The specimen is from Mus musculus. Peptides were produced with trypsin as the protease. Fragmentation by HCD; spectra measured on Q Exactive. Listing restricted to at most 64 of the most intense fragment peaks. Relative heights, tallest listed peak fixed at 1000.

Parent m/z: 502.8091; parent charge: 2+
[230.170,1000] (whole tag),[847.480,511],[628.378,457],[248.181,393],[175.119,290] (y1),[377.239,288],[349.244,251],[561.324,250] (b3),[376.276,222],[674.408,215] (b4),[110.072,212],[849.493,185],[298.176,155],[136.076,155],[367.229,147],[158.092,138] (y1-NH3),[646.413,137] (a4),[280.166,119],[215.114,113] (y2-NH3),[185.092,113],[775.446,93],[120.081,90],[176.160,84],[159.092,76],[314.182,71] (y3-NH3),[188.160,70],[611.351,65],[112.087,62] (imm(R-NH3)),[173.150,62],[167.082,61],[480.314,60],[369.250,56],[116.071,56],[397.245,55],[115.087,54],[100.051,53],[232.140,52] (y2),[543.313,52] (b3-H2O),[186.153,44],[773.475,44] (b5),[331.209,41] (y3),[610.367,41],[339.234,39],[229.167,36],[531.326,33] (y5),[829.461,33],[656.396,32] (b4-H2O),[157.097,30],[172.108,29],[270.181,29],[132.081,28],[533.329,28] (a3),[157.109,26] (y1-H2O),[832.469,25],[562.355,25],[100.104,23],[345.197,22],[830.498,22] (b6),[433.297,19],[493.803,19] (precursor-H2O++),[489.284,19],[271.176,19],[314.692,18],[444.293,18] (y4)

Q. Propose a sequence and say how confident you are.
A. (+229.16)-MLSLVGR (good)

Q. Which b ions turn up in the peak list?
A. b3, b4, b5 and b6.

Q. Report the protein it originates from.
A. ATP synthase F(1) complex catalytic subunit beta, mitochondrial (Atp5f1b, P56480), residues 1 to 7.

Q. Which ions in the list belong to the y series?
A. y1, y2, y3, y4 and y5.

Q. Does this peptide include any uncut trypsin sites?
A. No.